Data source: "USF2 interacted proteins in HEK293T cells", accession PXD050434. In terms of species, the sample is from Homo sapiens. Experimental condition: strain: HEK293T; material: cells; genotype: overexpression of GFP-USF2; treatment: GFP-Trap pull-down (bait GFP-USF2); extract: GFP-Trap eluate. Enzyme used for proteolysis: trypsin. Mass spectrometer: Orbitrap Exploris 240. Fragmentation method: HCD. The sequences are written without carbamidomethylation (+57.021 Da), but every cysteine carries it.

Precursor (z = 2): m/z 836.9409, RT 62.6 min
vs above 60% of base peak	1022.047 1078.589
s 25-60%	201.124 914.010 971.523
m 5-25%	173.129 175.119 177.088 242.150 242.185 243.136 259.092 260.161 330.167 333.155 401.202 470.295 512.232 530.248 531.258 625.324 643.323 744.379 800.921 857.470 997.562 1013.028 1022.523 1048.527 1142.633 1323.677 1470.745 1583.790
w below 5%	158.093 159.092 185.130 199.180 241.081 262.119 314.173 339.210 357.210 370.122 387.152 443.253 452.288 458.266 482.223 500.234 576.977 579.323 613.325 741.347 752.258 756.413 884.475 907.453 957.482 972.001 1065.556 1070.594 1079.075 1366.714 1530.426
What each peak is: 177.09 = y2+ +AS, 201.12 = b2+ +SL, 330.17 = b3+ +E, 401.20 = b4+ +A, 530.25 = b5+ +E, 643.32 = b6+ +I, 756.41 = b7+ +L, 884.48 = b8+ +Q, 997.56 = b9+ +L, 512.23 = b5-H2O+, 625.32 = b6-H2O+, 173.13 = a2+
Best hit: SLEAEILQLQEELAS (prob. 99%)
Modified residues: none | Formula: C72H121N17O28 | Calculated mass: 1671.8567 Da | Precursor mass error: +6.3 ppm | Intensity explained: 17% | Bonds covered: 9 of 14 | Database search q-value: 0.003 | From protein: Myosin-10 (MYH10, P35580) | Species: Homo sapiens | Cleavage: one end was not made by the enzyme | Order not shown by the fragments: S1-L2, Q10-L13, A14-S15